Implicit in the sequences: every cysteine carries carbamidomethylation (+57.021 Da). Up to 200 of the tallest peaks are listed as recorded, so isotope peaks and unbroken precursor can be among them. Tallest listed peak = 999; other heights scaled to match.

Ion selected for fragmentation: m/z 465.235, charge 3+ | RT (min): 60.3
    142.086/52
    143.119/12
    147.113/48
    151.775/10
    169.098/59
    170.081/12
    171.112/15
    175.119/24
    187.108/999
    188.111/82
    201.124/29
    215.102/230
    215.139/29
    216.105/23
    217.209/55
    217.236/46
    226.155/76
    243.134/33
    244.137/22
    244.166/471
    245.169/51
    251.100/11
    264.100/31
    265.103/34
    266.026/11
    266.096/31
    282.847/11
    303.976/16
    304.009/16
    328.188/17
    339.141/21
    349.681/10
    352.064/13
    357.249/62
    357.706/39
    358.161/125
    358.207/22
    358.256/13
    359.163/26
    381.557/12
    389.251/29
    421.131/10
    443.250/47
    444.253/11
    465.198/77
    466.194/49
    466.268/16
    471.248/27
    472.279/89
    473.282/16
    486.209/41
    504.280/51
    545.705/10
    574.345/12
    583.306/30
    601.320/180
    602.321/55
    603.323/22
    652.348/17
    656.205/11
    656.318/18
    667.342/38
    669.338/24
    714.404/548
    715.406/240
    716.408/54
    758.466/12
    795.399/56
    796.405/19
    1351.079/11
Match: HSNFLGAYDTIR (0.90)
Theoretical neutral mass: 1392.6786 Da; Explained intensity: 6%; Cleavages seen: 8 of 11; Species: Bos taurus; Precursor neutral mass: 1392.683 Da; Order not fixed by the main ion series: H1-N3, T10-I11
Ion assignments: 795.399 = y7 | 504.280 = y4 | 486.209 = b4 | 667.342 = y5 | 389.251 = y3 | 175.119 = y1 | 339.141 = b3 | 796.405 = y7 isotope | 656.318 = b6
Probably co-isolated: DVLEDIPK, 2+, precursor 464.75. Ions: 147.113 = y1 | 215.102 = b2 | 244.166 = y2 | 328.188 = b3 | 357.249 = y3 | 472.279 = y4 | 601.320 = y5 | 714.404 = y6

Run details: Sample from Bos taurus. The study asks how a high versus moderate plane of nutrition from 2 to 12 weeks of age affects the proteome of the hypothalamic arcuate nucleus in dairy bull calves, in the context of earlier reproductive development. Arcuate nucleus tissue was collected at 12 weeks of age from calves in both diet groups and analysed by label-free proteomics, alongside miRNA and mRNA sequencing. Experimental condition: material: hypothalamic arcuate nucleus. Enzyme used for proteolysis: trypsin. Fragmentation: HCD; instrument: Q Exactive HF.